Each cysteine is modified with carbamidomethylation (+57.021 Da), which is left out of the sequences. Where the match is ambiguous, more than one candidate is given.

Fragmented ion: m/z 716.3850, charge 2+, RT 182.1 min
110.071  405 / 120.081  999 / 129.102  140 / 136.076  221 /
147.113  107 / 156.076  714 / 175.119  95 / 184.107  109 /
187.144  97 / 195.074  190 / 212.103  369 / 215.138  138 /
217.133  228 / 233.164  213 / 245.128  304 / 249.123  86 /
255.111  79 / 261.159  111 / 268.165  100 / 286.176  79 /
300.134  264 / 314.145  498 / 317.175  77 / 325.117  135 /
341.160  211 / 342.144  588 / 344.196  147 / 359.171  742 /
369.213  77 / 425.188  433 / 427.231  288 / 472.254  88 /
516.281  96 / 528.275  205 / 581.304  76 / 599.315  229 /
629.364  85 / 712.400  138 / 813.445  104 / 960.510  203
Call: NPFIFTIATLTGH, 99%
Modifications: none; Formula: C68H102N16O18; Error: -0.2 ppm; Explained intensity: 79%; Backbone bonds with an ion: 10 of 12; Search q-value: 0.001; Neutral mass: 1430.755 Da
Marked peaks:
y1 156.076
y3 314.145
y4 427.231
y5 528.275
y6 599.315
y7 712.400
y8 813.445
y9 960.510
b2 212.103
b3 359.171
b4 472.254
y6-H2O 581.304
b2-NH3 195.074
b3-H2O 341.160
b3-NH3 342.144
a2 184.107
int(TI-CO) 187.144
int(TI) 215.138
int(PF-CO) 217.133
int(FI-CO) 233.164
int(PF) 245.128
int(FT) 249.123
int(FI) 261.159
int(TIA-H2O) 268.165
int(TIA) 286.176
imm(H) 110.071
imm(F) 120.081

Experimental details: This one is from Schistosoma mansoni. Experimental condition: material: male head; time: adult, 45 days after mouse infection; sex: male. enzyme=trypsin.